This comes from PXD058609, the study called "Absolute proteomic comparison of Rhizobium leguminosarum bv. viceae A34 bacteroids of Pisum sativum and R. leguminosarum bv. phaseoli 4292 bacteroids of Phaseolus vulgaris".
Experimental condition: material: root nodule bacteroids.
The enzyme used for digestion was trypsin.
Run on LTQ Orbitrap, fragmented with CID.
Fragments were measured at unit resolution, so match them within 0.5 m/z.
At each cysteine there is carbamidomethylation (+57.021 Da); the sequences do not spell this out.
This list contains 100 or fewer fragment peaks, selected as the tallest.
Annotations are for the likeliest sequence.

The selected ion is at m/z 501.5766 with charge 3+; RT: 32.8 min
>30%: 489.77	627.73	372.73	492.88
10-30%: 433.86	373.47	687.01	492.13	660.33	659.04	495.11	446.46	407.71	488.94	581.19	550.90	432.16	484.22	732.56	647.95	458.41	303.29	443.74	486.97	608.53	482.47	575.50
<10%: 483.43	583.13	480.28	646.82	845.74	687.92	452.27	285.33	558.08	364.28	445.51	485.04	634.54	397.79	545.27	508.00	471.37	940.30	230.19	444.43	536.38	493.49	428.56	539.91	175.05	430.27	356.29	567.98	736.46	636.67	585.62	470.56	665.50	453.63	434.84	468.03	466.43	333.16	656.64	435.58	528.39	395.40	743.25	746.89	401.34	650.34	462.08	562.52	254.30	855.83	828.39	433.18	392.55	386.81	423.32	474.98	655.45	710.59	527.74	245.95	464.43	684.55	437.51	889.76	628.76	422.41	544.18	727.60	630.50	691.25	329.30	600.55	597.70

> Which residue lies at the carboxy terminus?
R, arginine.

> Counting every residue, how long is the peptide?
The peptide has 15 residues.

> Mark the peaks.
175.05 y1 +R
303.29 y3 +AG
432.16 y4 +E
545.27 y5 +I
458.41 y9²⁺
550.90 y11²⁺ +GK
608.53 y12²⁺ +D
659.04 y13²⁺ +T
627.73 b13-H2O²⁺ or b13-NH3²⁺
433.18 y4 isotope

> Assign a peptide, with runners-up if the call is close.
GETDGKPGSEIEAGR [99%]

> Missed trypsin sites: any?
Missed sites: 0.